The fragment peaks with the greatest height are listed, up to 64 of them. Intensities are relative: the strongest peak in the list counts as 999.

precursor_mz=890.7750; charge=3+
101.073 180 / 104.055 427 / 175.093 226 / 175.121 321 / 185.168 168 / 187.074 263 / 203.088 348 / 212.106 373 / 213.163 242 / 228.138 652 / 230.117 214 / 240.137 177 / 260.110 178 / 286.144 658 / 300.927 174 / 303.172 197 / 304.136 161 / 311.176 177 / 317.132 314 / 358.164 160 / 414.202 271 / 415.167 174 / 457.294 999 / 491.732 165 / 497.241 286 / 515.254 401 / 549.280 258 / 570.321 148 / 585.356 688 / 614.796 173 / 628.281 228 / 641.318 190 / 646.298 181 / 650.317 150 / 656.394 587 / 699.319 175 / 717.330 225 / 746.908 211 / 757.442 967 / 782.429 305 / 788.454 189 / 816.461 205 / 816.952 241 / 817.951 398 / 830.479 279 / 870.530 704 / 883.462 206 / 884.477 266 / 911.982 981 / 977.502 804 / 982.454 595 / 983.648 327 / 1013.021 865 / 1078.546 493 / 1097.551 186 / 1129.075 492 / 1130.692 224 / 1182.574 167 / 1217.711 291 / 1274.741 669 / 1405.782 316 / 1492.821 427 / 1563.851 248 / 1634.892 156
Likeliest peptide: ADVQTMAMGMAASMGSFLLTAGAPGKR [good]
Formula: C112H188N32O35S4; Explained intensity: 76%; Cleavages seen: 21 of 26; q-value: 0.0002; From protein: ATP-dependent Clp protease proteolytic subunit (clpP, A0A1D2LGV8); Position in protein: 86-112; Observed mass: 2669.303 Da; Stretches of unproven order: A1-D2, F17-L18, G22-A23, P24-K26
Ion assignments: y1 at 175.121, y4 at 457.294, y6 at 585.356, y7 at 656.394, y8 at 757.442, y9 at 870.530, y11 at 1130.692, y12 at 1217.711, y13 at 1274.741, y14 at 1405.782, y15 at 1492.821, y15 2+ at 746.908, y16 at 1563.851, y16 2+ at 782.429, y17 at 1634.892, y17 2+ at 817.951, y18 2+ at 883.462, y19 2+ at 911.982, y20 2+ at 977.502, y21 2+ at 1013.021, y22 2+ at 1078.546, y23 2+ at 1129.075, b2 at 187.074, b3 at 286.144, b4 at 414.202, b5 at 515.254, b6 at 646.298, b7 at 717.330, b5-H2O at 497.241, b6-H2O at 628.281, b7-H2O at 699.319, int. MA-CO at 175.093, int. MA at 203.088, int. QT-H2O at 212.106, int. VQ at 228.138, int. QT at 230.117, int. AMG at 260.110, int. TMA at 304.136, Q immonium at 101.073, M immonium at 104.055

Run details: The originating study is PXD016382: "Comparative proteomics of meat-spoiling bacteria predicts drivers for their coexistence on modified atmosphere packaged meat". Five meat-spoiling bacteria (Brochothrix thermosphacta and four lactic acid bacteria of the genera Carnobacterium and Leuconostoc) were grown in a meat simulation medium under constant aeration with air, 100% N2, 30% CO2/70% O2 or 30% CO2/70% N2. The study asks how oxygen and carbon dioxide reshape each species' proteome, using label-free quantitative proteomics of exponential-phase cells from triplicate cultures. Recorded for this sample: material: bacterial cells; medium: meat simulation medium; time: exponential growth phase. Proteins were cut into peptides with trypsin. Instrument: Q Exactive HF-X; fragmentation: HCD.